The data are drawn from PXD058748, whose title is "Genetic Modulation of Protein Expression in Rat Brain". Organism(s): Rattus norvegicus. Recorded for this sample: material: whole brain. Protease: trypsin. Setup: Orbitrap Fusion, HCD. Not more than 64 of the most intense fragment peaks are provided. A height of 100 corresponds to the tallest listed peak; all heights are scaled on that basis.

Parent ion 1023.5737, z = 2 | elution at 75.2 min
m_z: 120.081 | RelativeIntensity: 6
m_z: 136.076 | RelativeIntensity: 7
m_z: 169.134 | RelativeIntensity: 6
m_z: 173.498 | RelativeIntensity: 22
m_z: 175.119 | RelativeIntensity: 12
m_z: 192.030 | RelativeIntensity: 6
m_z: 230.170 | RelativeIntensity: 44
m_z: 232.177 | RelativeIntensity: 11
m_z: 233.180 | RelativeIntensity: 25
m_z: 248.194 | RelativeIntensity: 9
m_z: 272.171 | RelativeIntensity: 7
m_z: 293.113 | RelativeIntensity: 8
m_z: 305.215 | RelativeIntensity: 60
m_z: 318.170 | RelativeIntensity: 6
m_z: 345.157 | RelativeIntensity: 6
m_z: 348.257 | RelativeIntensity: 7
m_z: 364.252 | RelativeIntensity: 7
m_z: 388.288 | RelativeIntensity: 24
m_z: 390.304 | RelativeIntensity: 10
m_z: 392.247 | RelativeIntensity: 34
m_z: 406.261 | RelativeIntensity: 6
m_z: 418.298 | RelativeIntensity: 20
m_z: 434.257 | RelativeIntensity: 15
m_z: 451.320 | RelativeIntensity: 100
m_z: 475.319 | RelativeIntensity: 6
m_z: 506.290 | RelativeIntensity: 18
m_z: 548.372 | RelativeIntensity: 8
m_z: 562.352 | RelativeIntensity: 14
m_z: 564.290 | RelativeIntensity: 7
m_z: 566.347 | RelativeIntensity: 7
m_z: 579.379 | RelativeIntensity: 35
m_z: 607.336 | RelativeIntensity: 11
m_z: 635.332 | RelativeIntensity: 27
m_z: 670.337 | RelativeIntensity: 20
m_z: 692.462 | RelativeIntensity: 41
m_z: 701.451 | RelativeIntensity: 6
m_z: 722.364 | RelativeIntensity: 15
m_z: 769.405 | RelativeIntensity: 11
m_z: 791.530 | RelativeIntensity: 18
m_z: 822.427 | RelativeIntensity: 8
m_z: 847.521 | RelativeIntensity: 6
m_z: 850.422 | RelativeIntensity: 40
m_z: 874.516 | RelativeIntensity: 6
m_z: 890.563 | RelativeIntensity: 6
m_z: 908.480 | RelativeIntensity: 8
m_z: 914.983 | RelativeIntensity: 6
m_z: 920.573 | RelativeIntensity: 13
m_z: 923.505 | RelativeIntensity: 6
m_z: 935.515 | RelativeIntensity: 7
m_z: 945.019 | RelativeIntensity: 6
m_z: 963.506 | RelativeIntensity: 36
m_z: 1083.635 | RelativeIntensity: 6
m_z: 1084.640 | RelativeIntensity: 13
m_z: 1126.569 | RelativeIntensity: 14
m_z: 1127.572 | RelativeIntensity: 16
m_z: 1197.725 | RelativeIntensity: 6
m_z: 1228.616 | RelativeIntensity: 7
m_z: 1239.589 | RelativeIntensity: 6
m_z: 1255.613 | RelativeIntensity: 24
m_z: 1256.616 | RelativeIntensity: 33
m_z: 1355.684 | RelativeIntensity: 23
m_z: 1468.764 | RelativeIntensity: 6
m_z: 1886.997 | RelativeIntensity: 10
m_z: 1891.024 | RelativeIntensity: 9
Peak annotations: 451.320 [y1], 579.379 [y2], 692.462 [y3], 791.530 [y4], 920.573 [y5], 1083.635 [y6], 392.247 [b1], 506.290 [b2], 635.332 [b3], 722.364 [b4], 850.422 [b5], 963.506 [b6], 1126.569 [b7], 1255.613 [b8], 562.352 [y2-NH3], 364.252 [a1], 607.336 [a3], 822.427 [a5], 935.515 [a6], 293.113 [int YE], 136.076 [immonium Y], 305.215 [tag ion], 1127.572 [b7 isotope], 1256.616 [b8 isotope]
Best hit: (+304.21)-SNESQLYEVLQK(+304.21) 0.99
Modifications: a TMTpro tag on the N-terminus and a TMTpro tag on K12 | Chemical formula: C78[13C]14H150N18[15N]4O29 | Error: +1.9 ppm | Matched intensity: 58% | Cleavages seen: 11 of 11 | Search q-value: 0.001 | Protein match: Poly (ADP-ribose) polymerase family, member 9 (Parp9, A0A8I6AD67) | Location: 141-152 | Protein's organism: Rattus norvegicus | Measured neutral mass: 2045.133 Da